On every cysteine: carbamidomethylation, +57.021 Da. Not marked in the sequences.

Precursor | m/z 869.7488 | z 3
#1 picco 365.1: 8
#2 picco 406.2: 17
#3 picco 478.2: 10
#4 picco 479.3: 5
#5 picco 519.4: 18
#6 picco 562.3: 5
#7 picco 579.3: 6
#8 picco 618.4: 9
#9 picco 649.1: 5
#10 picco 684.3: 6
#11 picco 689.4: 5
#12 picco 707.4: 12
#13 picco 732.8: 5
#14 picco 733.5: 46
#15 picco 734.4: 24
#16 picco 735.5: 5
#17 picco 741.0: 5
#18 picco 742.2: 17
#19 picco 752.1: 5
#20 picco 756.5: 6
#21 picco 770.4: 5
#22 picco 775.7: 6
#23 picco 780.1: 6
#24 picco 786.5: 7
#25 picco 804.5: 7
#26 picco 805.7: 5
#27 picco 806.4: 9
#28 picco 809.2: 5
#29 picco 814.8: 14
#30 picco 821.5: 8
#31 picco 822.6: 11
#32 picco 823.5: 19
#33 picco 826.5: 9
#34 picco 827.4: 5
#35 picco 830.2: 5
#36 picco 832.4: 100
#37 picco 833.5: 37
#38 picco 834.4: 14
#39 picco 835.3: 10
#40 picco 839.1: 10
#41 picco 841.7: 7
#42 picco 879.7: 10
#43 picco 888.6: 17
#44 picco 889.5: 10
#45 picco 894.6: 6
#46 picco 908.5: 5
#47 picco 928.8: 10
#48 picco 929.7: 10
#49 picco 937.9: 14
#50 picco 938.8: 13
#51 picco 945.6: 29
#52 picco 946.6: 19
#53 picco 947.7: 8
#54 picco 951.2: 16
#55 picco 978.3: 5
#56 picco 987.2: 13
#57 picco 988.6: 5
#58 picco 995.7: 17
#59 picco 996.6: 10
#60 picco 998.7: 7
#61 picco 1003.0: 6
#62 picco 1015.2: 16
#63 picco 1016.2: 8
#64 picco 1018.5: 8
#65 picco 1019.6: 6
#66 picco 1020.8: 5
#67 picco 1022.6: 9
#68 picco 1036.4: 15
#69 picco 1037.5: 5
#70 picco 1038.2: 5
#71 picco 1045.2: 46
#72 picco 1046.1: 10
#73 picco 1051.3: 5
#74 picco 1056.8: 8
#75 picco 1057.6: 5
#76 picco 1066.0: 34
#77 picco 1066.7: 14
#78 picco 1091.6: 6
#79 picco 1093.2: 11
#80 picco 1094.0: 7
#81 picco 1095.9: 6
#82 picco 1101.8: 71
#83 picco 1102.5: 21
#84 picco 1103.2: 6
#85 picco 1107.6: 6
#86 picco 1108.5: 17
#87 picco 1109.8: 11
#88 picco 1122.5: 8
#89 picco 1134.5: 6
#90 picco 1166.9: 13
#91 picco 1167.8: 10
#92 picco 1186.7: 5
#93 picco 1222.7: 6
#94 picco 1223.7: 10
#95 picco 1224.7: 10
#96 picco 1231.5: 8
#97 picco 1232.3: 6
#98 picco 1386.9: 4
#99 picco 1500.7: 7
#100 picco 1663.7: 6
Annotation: 365.1 b3, 406.2 y3, 478.2 b4, 519.4 y4, 562.3 b5-NH3, 579.3 b5, 618.4 y5, 689.4 b6-H2O, 707.4 b6, 733.5 y6, 734.4 y6 isotope, 786.5 y13++, 821.5 b7, 832.4 y7, 833.5 y7 isotope, 888.6 b15++, 908.5 b8, 937.9 b16++, 945.6 y8, 946.6 y8 isotope, 951.2 y16++, 995.7 b17++, 1015.2 y17++, 1018.5 b9-H2O, 1019.6 b9-H2O isotope, 1036.4 b9, 1037.5 b9 isotope, 1045.2 b18++, 1066.0 y18++, 1091.6 y9-NH3, 1101.8 b19++, 1107.6 b10, 1108.5 y9, 1166.9 b20++, 1223.7 y10, 1500.7 y12
Best match: SNYLTQNSQANYDYIVDVLMQK
Chance of being right: 0.99
Modified residues: none
Calculated mass: 2606.2323 Da
Mass error: -3.0 ppm
Bond coverage: 17 of 21
Measured neutral mass: 2606.225 Da
Residues whose order the peaks leave open: S1-Y3, N11-Y12, Q21-K22

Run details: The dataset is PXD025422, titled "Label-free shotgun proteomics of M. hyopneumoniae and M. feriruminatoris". The study covers Mesomycoplasma hyopneumoniae 232 and Mycoplasma feriruminatoris. Sample conditions: strain: 232; material: cells; medium: Hayflick medium without glucose with 0.5% sodium pyruvate; time: 48 h growth. Digestion was done with trypsin. Mass spectrometer: LTQ Orbitrap Velos. Fragmentation method: CID. Fragments were measured at unit resolution, so match them within 0.5 m/z.